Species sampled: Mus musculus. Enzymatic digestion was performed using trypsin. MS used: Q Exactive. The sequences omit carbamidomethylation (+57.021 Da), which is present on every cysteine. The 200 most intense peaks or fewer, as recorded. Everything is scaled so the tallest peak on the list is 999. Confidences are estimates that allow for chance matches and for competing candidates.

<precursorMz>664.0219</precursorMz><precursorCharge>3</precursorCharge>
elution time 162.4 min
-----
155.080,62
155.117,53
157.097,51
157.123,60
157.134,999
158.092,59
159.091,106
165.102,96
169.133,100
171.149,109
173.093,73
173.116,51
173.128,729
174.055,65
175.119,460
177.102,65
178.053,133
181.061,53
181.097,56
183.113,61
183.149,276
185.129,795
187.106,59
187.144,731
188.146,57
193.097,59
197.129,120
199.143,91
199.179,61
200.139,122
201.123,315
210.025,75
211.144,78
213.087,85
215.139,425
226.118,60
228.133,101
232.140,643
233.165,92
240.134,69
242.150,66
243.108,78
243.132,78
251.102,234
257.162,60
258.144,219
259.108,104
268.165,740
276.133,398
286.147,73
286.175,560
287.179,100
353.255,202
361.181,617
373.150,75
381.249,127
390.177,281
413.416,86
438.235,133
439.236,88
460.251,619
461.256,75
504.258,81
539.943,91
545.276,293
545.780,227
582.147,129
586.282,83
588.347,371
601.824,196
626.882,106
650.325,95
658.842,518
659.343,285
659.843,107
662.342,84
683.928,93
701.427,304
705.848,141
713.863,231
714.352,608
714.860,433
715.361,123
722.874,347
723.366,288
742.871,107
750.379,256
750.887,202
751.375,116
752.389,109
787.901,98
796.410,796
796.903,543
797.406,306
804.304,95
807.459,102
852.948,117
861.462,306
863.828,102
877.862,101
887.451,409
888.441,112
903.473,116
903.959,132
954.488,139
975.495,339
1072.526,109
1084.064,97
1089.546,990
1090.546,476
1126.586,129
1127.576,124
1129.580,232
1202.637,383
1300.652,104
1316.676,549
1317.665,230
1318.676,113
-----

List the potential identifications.
ALTLFQNINNCLKVEGR
Match confidence: near certain

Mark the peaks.
175.119	y1
232.140	y2
361.181	y3
181.097	y3 2+
460.251	y4
588.347	y5
701.427	y6
861.462	y7
975.495	y8
1089.546	y9
545.276	y9 2+
1202.637	y10
601.824	y10 2+
1316.676	y11
658.842	y11 2+
722.874	y12 2+
796.410	y13 2+
852.948	y14 2+
903.473	y15 2+
185.129	b2
286.175	b3
1129.580	b10
158.092	y1-NH3
1072.526	y9-NH3
650.325	y11-NH3 2+
713.863	y12-H2O 2+
714.352	y12-NH3 2+
787.901	y13-NH3 2+
268.165	b3-H2O
381.249	b4-H2O
157.134	a2
187.144	int. LT-CO
197.129	int. LT-H2O
200.139	int. NI-CO
215.139	int. LT
228.133	int. NI
243.108	int. QN
276.133	int. FQ
390.177	int. FQN
188.146	int. LT-CO isotope
287.179	b3 isotope
461.256	y4 isotope
545.780	y9 2+ isotope
659.343	y11 2+ isotope
659.843	y11 2+ 2nd isotope
714.860	y12-NH3 2+ isotope
715.361	y12-NH3 2+ 2nd isotope
1090.546	y9 isotope

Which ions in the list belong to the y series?
y1, y2, y3, y4, y5, y6, y7, y8, y9, y10, y11, y12, y13, y14 and y15.

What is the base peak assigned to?
The peak at m/z 157.134 is assigned to a2, which represents the first 2 residues (AL), charge 1+, minus CO.